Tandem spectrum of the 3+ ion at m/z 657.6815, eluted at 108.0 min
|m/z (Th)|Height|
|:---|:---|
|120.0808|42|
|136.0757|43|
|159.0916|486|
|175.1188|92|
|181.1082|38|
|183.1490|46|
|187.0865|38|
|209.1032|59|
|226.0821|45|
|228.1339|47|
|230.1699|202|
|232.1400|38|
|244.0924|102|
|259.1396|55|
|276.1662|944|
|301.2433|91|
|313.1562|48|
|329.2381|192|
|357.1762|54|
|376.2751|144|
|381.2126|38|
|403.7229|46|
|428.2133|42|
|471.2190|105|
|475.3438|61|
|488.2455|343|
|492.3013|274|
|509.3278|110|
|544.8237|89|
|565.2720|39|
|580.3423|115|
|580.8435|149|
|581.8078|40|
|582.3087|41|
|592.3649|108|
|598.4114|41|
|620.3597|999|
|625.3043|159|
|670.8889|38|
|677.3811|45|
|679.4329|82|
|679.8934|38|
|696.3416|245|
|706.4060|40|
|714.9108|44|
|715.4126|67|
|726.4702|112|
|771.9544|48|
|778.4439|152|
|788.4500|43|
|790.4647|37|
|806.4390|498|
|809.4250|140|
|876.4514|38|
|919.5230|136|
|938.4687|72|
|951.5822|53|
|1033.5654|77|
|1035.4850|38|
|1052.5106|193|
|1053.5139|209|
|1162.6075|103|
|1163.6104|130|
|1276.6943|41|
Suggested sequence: (tmt)-VYQWINELAHPDTR (firm)
Modifications: a TMT 6/10/11-plex tag on the N-terminus | Formula: C87[13C]4H136N23[15N]O25 | Calculated monoisotopic mass: 1970.0213 Da | Error: +0.7 ppm | Cleavages seen: 12 of 13 | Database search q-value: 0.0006 | Source protein: CCR4-NOT transcription complex subunit 9 (Rcd-1, Q7JVP2) | Taxon: Drosophila melanogaster | Observed mass: 1970.023 Da | Order not fixed by the main ion series: P11-D12
Ions assigned: y1 = 175.1188; y2 = 276.1662; y4 = 488.2455; y5 = 625.3043; y5 2+ = 313.1562; y6 = 696.3416; y7 = 809.4250; y8 = 938.4687; y9 = 1052.5106; b1 = 329.2381; b2 = 492.3013; b3 = 620.3597; b4 = 806.4390; b5 = 919.5230; b6 = 1033.5654; b7 = 1162.6075; y2-NH3 = 259.1396; y4-NH3 = 471.2190; y9-NH3 = 1035.4850; a1 = 301.2433; a3 = 592.3649; a4 = 778.4439; internal AH-CO = 181.1082; internal AH = 209.1032; internal NE-H2O = 226.0821; internal IN = 228.1339; internal NE = 244.0924; internal INE = 357.1762; internal NELA = 428.2133; imm(Y) = 136.0757; imm(W) = 159.0916; cleaved tag = 230.1699; y9 isotope = 1053.5139; b7 isotope = 1163.6104

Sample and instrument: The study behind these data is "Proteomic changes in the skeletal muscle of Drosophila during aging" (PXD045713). Organism: Drosophila melanogaster. Digestion of the proteins employed trypsin. Mass spectrometer Orbitrap Fusion, fragmentation HCD.